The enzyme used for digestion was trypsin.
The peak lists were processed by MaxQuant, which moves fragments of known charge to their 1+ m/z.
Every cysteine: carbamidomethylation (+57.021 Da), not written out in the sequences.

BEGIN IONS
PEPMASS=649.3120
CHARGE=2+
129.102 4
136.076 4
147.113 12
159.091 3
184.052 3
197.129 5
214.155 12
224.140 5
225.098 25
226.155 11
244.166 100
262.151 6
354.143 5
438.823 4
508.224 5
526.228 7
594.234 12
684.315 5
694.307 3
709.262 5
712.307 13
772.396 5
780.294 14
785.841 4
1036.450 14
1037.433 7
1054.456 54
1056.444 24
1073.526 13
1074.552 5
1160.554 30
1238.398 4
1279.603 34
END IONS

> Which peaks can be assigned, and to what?
147.113 y(1), 244.166 y(2), 772.396 y(6), 1073.526 y(9), 1160.554 y(10), 225.098 b(2), 354.143 b(3), 526.228 b(5), 712.307 b(6), 1054.456 b(9), 129.102 y(1)-H2O, 226.155 y(2)-H2O, 508.224 b(5)-H2O, 694.307 b(6)-H2O, 1036.450 b(9)-H2O, 1037.433 b(9)-NH3, 684.315 a(6), 159.091 W immonium

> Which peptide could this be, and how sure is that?
HSETAWINDPK (almost certain, 99%)